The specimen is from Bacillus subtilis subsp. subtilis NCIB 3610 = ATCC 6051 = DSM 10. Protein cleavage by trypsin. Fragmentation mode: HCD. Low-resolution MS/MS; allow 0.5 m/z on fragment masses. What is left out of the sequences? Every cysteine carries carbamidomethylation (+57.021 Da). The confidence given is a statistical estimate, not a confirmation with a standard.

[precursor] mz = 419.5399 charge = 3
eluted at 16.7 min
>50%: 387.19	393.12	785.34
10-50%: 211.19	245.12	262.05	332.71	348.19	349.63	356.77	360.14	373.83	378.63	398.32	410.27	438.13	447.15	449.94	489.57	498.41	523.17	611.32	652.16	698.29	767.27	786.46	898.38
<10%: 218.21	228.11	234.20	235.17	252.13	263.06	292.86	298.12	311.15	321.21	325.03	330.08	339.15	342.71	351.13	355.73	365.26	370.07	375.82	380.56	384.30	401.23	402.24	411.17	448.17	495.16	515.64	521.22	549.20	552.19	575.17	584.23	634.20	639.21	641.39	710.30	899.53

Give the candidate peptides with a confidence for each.
NM(+15.99)PISGGHVGGSK 0.99

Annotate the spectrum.
785.34 y9
393.12 y9^2
498.41 y11^2
262.05 b2
348.19 y4
447.15 y5
786.46 y9 M+1
898.38 y10
332.71 y11^3
698.29 y8
349.63 y8^2
449.94 y10^2
899.53 y10 M+1
321.21 y7^2
292.86 y6^2
641.39 y7
448.17 y5 M+1
584.23 y6
330.08 y4-H2O

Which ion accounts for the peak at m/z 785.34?
The peak at m/z 785.34 belongs to y9, i.e. the last 9 residues (SGGHVGGSK), charge 1+.

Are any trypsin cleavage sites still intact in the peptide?
It has none.

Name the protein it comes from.
Aerobic glycerol-3-phosphate dehydrogenase (glpD, P18158), residues 410 to 422.

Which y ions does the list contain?
y4, y5, y6, y7, y8, y9, y10 and y11.